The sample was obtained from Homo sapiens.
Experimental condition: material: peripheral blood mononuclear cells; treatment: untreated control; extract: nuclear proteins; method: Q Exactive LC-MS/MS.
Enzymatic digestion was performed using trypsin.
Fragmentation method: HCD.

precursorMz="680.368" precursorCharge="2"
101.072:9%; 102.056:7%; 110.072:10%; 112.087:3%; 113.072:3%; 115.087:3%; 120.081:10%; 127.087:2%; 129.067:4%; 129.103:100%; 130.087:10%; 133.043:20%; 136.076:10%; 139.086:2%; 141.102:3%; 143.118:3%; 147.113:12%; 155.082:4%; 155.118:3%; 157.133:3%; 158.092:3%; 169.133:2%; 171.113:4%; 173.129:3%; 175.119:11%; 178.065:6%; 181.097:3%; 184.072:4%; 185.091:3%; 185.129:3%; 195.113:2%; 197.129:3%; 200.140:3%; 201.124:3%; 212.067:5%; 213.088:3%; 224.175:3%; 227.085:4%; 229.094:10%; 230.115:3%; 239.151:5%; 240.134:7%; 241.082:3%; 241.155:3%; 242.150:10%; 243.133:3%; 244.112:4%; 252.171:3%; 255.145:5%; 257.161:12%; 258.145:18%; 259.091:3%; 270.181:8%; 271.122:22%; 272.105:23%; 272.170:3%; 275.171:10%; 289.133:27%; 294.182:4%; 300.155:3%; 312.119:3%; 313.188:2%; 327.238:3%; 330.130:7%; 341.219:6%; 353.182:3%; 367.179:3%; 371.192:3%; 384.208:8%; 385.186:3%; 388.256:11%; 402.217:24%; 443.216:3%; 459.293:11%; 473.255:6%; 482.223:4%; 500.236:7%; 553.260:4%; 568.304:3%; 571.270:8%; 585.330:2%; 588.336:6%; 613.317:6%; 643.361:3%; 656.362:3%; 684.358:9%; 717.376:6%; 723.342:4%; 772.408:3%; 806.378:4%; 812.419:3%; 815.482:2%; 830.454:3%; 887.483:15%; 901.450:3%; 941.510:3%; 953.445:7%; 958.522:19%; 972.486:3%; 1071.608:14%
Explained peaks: y1-H2O (129.103), b2 (289.133), b3 (402.217), b2-NH3 (272.105), b2-H2O (271.122), a1 (133.043), y9 (958.522), y2-NH3 (258.145), y8 (887.483), y10 (1071.608), y1 (147.113), y2-H2O (257.161), y4 (459.293), y3 (388.256), y1-NH3 (130.087), internal-LAG (242.150), y2 (275.171), imm Q (101.072), b3-H2O (384.208), internal-EEA (330.130), imm E (102.056), b4 (473.255), y5 (588.336), y6 (717.376), b7 (772.408), internal-EEA-H2O (312.119), b6 (643.361), internal-AGLE (371.192), b9 (972.486), b8 (901.450), internal-GLE (300.155), internal-LEEA (443.216), internal-ALQ (313.188)
Top candidate: C[Carbamidomethyl]KLAGLEEALQK (confidence 0.99)
Modifications: carbamidomethylation on C1
Molecular formula: C58H102N16O19S
Calculated mass: 1358.7228 Da
Cleavages seen: 9 of 11
Protein: Keratin, type II cuticular Hb2 (KRT82, Q9NSB4)
Measured neutral mass: 1358.721 Da